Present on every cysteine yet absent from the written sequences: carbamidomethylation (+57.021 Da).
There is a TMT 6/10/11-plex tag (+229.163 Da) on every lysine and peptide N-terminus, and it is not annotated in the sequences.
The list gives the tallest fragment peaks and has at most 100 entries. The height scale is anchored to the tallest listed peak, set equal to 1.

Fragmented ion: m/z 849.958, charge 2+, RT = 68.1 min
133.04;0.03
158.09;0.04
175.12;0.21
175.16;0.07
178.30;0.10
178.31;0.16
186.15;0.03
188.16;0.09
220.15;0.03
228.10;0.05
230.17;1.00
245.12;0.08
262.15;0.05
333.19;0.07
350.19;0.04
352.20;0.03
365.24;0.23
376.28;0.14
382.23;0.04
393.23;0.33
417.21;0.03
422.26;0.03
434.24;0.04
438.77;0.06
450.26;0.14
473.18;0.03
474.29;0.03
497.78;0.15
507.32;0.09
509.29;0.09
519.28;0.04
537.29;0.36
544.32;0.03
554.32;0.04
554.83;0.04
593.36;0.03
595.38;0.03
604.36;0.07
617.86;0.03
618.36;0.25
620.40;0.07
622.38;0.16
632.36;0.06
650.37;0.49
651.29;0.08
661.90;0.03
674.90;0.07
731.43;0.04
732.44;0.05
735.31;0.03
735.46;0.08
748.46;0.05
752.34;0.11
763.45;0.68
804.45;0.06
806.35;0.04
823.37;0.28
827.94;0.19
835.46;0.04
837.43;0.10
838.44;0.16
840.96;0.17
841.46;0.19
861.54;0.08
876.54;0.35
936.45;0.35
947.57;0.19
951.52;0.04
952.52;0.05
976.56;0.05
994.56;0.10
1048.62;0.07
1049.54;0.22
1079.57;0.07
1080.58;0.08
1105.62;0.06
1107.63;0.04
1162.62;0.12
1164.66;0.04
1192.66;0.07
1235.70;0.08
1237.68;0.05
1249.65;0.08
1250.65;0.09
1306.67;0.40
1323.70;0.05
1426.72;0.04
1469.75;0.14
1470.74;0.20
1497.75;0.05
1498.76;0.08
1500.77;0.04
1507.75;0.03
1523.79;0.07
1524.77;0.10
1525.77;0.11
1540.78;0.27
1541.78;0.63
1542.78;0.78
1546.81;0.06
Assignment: YGSLIIATGCTASR [confident, 99%]
Elemental formula: C70[13C]4H124N19[15N]O23S; Calculated monoisotopic mass: 1697.8973 Da; Matched intensity: 54%; Bond coverage: 12 of 13; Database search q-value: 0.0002; Precursor neutral mass: 1697.901 Da
Peaks accounted for: 133.04 imm(C(cam)), 158.09 y1-NH3+, 175.12 y1+, 230.17 tag ion, 245.12 y2-NH3+, 262.15 y2+, 333.19 y3+, 365.24 a1+, 393.23 b1+, 417.21 y4-NH3+, 422.26 a2+, 434.24 y4+, 450.26 b2+, 509.29 a3+, 519.28 b3-H2O+, 537.29 b3+, 622.38 a4+, 632.36 b4-H2O+, 650.37 b4+, 651.29 y6+, 735.31 y7-NH3+, 735.46 a5+, 752.34 y7+, 763.45 b5+, 806.35 y8-NH3+, 823.37 y8+, 840.96 parent-H2O++, 841.46 parent-H2O++ isotope, 876.54 b6+, 936.45 y9+, 947.57 b7+, 1048.62 b8+, 1049.54 y10+, 1162.62 y11+, 1249.65 y12+, 1250.65 y12+ isotope, 1306.67 y13+

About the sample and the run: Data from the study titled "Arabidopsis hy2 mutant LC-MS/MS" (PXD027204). organism=Arabidopsis thaliana. Proteolysis was carried out with trypsin. How were the spectra acquired? On Orbitrap Fusion Lumos, using HCD.